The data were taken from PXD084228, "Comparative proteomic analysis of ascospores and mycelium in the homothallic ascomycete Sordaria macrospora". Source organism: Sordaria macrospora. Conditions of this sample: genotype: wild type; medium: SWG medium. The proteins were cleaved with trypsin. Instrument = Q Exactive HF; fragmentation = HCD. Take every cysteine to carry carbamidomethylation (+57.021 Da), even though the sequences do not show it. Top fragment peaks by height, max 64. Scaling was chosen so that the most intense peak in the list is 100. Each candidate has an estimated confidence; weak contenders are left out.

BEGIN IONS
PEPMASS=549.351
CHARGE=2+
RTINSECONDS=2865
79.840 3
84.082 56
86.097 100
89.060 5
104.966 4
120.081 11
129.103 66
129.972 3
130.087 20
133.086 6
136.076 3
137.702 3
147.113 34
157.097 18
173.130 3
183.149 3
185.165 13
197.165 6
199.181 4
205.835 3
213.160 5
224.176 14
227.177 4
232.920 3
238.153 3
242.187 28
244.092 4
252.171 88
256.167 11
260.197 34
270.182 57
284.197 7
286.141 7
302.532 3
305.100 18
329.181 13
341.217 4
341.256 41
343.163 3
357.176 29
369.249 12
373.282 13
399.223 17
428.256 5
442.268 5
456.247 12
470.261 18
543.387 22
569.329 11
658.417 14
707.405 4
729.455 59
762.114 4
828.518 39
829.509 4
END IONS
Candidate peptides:
1. (fo)-KLVADGLIIK (75%)
2. K(fo)LVADGLIIK (15%)
The site of the modification is ambiguous.
Protein: Ribosomal protein L19 (SMACR_12706, A0A8S8ZZE1) | Location: 43-52 | Organism: Sordaria macrospora | Observed mass: 1096.687 Da
Peak annotations under the best match:
y1: 147.113
y2: 260.197
y3: 373.282
y5: 543.387
y6: 658.417
y7: 729.455
y8: 828.518
b1: 157.097
b2: 270.182
b3: 369.249
y1-NH3: 130.087
b2-H2O: 252.171
b7-H2O: 707.405
a1: 129.103
a2: 242.187
a3: 341.256
int LV-CO: 185.165
int LI-CO: 199.181
int LV: 213.160
int LI: 227.177
int ADG: 244.092
int LVA: 284.197
int VAD: 286.141
int VADG: 343.163
int ADGL: 357.176
int LVAD: 399.223
Imm-K-NH3: 84.082
Imm-L/I: 86.097